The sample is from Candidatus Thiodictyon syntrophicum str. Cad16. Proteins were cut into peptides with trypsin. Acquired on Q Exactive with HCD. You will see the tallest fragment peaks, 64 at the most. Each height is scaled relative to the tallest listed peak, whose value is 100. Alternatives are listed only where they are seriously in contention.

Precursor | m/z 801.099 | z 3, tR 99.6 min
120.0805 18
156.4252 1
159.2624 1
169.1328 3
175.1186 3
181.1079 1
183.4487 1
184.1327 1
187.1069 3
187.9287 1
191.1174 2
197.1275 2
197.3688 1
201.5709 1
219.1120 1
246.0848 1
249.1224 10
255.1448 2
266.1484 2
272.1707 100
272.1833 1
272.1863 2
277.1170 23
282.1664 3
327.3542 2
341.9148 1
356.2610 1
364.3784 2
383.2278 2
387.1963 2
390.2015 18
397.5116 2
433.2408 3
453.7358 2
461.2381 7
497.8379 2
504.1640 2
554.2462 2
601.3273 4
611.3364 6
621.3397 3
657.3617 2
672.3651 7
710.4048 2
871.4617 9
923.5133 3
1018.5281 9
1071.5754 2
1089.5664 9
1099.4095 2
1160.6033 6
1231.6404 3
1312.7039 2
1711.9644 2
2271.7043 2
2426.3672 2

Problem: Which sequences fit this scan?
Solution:
- FELAPVSVIDVAAAFAQALTDPR [99%]

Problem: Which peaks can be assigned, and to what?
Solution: y1 175.1186; y2 272.1707; y3 387.1963; y5 601.3273; y6 672.3651; y8 871.4617; y9 1018.5281; y10 1089.5664; y11 1160.6033; y12 1231.6404; b2 277.1170; b3 390.2015; b4 461.2381; b6 657.3617; b10 1071.5754; b13 1312.7039; y2-NH3 255.1448; a2 249.1224; a4 433.2408; internal-PV-CO 169.1328; internal-VS 187.1069; internal-AF-CO 191.1174; internal-PV 197.1275; internal-AF 219.1120; internal-PVSV 383.2278; internal-PVSVID 611.3364; Imm-F 120.0805

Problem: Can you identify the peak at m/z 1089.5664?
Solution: The ion observed at m/z 1089.5664 is y10. It represents the last 10 residues (AFAQALTDPR), charge 1+.